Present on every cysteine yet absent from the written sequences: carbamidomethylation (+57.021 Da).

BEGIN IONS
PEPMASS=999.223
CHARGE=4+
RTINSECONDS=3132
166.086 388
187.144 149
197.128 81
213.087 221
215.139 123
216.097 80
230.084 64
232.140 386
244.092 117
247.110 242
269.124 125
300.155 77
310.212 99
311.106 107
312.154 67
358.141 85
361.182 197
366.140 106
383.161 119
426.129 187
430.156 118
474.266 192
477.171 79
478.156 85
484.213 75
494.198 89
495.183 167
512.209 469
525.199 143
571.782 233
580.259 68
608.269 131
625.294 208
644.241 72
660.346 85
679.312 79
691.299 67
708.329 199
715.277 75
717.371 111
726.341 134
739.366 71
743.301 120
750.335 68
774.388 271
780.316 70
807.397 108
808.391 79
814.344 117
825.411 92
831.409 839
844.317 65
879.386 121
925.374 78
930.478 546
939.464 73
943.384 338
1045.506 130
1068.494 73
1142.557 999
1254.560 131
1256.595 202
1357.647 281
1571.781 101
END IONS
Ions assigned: 232.14: y2+ +GR; 361.18: y3+ +E; 474.27: y4+ +L; 660.35: y5+ +W; 717.37: y6+ +G; 774.39: y7+ +G; 831.41: y8+ +G; 930.48: y9+ +V; 1045.51: y10+ +D; 1142.56: y11+ +P; 571.78: y11++; 1256.60: y12+ +N; 1357.65: y13+ +T; 1571.78: y15+ +TI; 247.11: b2+ +VM[+15.9949]; 525.20: b4+ +YD; 743.30: b6+ +FA; 814.34: b7+ +A; 943.38: b8+ +E; 608.27: b5-CH4SO+; 679.31: b6-CH4SO+; 879.39: b8-CH4SO+; 925.37: b8-H2O+; 187.14: int(LT-CO); 197.13: int(LT-H2O); 213.09: int(PD); 215.14: int(LT); 216.10: int(TN); 244.09: int(NE); 269.12: int(PGN); 300.16: int(GEI); 311.11: int(M[+15.9949]Y); 312.15: int(PDV); 426.13: int(M[+15.9949]YD); 430.16: int(NEGE); 512.21: int(PGNNE); 625.29: int(PGNNEL)
Potential peptides:
* VM[+15.9949]YDFAAEPGNNELTVNEGEIITITNPDVGGGWLEGR (secure, 99%)
Modifications: oxidation on M2
Elemental formula: C174H265N45O61S
Calculated monoisotopic mass: 3992.8738 Da
Intensity explained: 74%
Backbone bonds with an ion: 18 of 36
Protein match: Sorting nexin-9 (SNX9, Q9Y5X1)
Location: 7-43
Observed mass: 3992.863 Da
Stretches of unproven order: V1-M2, Y3-D4, F5-A6, P9-I22, T23-I24, G36-R37

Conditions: Sampled organism(s): Homo sapiens. Proteins were proteolysed with trypsin. The fragmentation method was HCD.